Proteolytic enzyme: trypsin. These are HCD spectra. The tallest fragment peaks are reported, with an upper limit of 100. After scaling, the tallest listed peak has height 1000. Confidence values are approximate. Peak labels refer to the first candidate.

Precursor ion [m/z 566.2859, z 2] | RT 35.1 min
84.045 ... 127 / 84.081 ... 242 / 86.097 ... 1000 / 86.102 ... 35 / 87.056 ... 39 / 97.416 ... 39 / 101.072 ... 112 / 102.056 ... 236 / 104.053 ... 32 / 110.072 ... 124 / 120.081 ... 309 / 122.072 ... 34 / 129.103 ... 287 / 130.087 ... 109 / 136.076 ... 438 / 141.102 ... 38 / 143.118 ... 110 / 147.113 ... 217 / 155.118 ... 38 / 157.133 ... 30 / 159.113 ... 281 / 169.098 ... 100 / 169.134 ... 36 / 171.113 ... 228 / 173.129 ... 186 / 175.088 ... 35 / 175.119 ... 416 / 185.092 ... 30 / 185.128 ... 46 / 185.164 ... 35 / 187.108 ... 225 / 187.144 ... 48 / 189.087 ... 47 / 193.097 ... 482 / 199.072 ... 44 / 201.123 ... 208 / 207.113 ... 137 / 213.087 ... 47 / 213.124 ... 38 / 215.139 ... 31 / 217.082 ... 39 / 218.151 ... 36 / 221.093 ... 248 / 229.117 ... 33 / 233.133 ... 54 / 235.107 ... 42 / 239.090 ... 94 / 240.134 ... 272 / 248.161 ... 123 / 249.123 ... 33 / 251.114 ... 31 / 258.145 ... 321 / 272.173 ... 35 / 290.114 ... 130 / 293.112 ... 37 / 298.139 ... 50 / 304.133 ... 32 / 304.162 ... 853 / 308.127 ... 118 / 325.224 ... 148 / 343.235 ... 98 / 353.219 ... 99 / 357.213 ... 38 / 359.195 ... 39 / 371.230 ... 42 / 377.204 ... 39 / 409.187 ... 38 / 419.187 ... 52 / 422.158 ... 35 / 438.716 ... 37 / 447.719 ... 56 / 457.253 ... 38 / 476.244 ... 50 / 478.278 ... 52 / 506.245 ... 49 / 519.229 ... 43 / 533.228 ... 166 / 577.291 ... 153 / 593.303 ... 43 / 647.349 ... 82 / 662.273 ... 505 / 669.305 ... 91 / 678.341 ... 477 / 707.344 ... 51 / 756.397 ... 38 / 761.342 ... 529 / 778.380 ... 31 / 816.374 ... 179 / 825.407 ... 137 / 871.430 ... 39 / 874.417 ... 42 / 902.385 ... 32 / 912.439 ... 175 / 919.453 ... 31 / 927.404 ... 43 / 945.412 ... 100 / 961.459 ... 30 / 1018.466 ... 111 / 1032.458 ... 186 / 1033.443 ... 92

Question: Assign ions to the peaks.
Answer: 84.045 [imm(E-18)]; 86.097 [imm(L/I)]; 87.056 [imm(N)]; 102.056 [imm(E)]; 143.118 [a2]; 171.113 [b2]; 175.119 [y1]; 240.134 [b3-18]; 258.145 [b3]; 304.162 [y2]; 343.235 [a4]; 353.219 [b4-18]; 357.213 [internal-GSLV]; 371.230 [b4]; 419.187 [y3]; 533.228 [y4]; 662.273 [y5]; 761.342 [y6]; 874.417 [y7]; 961.459 [y8]

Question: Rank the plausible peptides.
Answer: LGSLVENN[Deamidated]ER
Est. probability: 0.99
Other contenders: none found

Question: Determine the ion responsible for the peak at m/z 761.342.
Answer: It is y6 at m/z 761.342: the last 6 residues (VENNER), charge 1+.

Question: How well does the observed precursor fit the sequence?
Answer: The calculated m/z equals 566.2857; accordingly, the error equals +0.4 ppm.

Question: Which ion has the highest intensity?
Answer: m/z 86.097 = imm(L/I); the immonium ion of leucine or isoleucine.